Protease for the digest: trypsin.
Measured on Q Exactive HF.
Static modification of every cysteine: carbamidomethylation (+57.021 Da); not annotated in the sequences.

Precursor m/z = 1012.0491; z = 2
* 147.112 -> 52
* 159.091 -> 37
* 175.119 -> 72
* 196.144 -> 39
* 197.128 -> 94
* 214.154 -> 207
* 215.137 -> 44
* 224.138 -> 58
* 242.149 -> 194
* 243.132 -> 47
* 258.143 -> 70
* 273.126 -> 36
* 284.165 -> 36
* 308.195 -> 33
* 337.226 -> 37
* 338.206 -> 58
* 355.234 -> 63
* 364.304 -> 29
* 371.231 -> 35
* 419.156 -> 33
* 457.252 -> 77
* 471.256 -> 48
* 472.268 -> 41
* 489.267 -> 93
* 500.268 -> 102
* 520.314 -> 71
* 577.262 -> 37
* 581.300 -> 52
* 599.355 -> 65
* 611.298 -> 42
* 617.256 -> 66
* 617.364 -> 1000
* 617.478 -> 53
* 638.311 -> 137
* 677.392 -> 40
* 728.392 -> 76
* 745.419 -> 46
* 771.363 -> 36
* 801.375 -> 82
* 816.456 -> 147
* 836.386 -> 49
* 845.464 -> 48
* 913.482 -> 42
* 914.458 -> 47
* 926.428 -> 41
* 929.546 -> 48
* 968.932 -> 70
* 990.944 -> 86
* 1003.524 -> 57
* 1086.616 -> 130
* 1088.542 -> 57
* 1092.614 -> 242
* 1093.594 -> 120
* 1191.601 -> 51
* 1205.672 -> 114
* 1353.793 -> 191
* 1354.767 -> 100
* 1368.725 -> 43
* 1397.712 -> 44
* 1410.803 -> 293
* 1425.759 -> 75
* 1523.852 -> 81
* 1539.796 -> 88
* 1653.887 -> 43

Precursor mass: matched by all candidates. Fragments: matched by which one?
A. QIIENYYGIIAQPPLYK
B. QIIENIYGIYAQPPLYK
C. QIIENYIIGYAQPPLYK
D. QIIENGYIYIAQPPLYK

D fits best. Counting the matched b and y ions gives 10 for A, 10 for B, 9 for C and 12 for D.

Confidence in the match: high, 99%
Assignments: 617.364: y5+, 1092.614: y9+, 214.154: a2+, 242.149: b2+, 816.456: y7+, 638.311: b6-NH3+, 1205.672: y10+, 1539.796: y13+, 801.375: b7-NH3+, 728.392: y6-NH3+, 1425.759: y12+, 520.314: y4+, 355.234: b3+, 224.138: b2-H2O+, 338.206: b3-NH3+, 1003.524: precursor-NH3++, 581.300: b5-NH3+, 147.112: y1+, 471.256: int. PPLY, 929.546: y8+, 914.458: b8-NH3+, 243.132: int. IE, 745.419: y6+, 215.137: int. IE-CO, 913.482: b8-H2O+, 337.226: b3-H2O+, 308.195: int. PPL